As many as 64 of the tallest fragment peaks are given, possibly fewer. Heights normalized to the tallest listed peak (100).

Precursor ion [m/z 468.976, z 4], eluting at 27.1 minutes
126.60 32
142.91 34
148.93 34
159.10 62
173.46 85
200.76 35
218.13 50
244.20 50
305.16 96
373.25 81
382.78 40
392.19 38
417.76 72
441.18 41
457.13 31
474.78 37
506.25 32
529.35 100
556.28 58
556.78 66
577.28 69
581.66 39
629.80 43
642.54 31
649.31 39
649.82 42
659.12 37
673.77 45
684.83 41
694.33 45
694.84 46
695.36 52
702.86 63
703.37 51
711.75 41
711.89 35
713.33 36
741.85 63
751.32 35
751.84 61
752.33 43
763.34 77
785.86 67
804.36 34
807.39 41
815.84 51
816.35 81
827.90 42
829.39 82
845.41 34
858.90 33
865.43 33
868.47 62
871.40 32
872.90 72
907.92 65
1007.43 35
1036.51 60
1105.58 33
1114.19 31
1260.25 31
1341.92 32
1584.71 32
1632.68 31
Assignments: 218.13: z2, 244.20: c2, 305.16: z3, 373.25: c3, 392.19: z4, 529.35: c4, 556.28: c9^2, 556.78: c9^2 13C, 577.28: z7, 649.31: c11^2, 649.82: c11^2 13C, 684.83: c12^2, 713.33: c13^2, 741.85: c14^2, 751.32: z15^2, 763.34: z9, 815.84: z16^2, 868.47: c7, 1007.43: z11+1
Possible identities:
#1 LIERDSHNEEGAGGSSSK: 99%
PTMs: none; Elemental formula: C74H121N25O32; Theoretical neutral mass: 1871.8609 Da; Explained intensity: 35%; Bond coverage: 11 of 17; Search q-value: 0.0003; From protein: Type II inositol 3,4-bisphosphate 4-phosphatase (Inpp4b, Q6P1Y8); Organism: Mus musculus; Precursor neutral mass: 1871.875 Da; Order taken from the database: D5-H7, N8-E9, E10-G11, S17-K18

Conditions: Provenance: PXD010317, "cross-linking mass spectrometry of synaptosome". In terms of species, the sample is from Mus musculus. Sample details: run type: fraction series; strain: C57BL/6; material: cerebellum; extract: synaptosome fraction; treatment: DSSO cross-linking; fraction: SCX fraction 19. The peptides come from proteins digested with trypsin. Acquisition: ETD on LTQ Orbitrap Elite.